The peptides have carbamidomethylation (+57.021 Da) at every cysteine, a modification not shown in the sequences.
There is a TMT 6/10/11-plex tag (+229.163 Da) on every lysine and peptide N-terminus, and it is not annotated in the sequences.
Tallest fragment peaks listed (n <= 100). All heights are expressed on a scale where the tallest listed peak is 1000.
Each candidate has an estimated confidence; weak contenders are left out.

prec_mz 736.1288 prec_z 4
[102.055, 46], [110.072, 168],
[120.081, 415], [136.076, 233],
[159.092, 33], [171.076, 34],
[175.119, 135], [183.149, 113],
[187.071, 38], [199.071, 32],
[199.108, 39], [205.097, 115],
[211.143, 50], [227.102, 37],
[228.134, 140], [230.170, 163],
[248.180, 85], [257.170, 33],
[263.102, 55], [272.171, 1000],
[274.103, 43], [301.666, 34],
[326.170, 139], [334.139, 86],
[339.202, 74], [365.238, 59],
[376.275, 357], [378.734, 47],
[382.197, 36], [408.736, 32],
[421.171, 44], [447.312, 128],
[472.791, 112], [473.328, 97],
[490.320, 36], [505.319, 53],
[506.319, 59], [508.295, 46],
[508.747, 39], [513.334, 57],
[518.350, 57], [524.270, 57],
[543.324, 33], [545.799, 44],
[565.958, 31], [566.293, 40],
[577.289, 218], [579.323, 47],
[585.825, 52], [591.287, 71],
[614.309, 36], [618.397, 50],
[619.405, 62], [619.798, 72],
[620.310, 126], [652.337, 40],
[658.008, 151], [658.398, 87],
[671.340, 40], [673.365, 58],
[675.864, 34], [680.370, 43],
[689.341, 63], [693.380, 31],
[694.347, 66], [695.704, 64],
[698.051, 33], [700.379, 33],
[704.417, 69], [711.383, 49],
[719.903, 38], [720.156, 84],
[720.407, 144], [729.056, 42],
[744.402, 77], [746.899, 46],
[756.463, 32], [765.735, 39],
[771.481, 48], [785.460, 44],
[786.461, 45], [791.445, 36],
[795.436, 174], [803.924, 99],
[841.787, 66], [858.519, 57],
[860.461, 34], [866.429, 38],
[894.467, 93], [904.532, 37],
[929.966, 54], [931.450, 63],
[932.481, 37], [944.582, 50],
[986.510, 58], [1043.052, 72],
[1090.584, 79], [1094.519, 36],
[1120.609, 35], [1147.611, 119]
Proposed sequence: VLTDLSFDAPEM[Oxidation]QGQAVTVDAAYVR [probable, 90%]
Mods: oxidation on M12
Elemental formula: C126[13C]4H206N31[15N]O43S
Calculated mass: 2940.4742 Da
Mass error: +4.0 ppm
Share of listed intensity explained: 18%
Backbone bonds with an ion: 8 of 24
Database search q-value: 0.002
Residues whose order the peaks leave open: V1-D4, F7-D8, A9-V17, T18-V19, A21-V24
Explained peaks:
* 102.055 = imm E
* 120.081 = imm F
* 136.076 = imm Y
* 175.119 = y1
* 230.170 = intact tag
* 524.270 = y10-NH3²⁺
* 579.323 = y5
* 658.398 = b4
* 694.347 = y6
* 771.481 = b5
* 858.519 = b6
* 894.467 = y8
* 1120.609 = b8

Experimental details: Sample: Oceanidesulfovibrio marinus. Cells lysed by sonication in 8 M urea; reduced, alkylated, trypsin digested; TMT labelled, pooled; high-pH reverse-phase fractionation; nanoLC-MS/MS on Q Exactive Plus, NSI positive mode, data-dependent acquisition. Digestion: trypsin. Spectra were recorded on Q Exactive Plus using HCD fragmentation.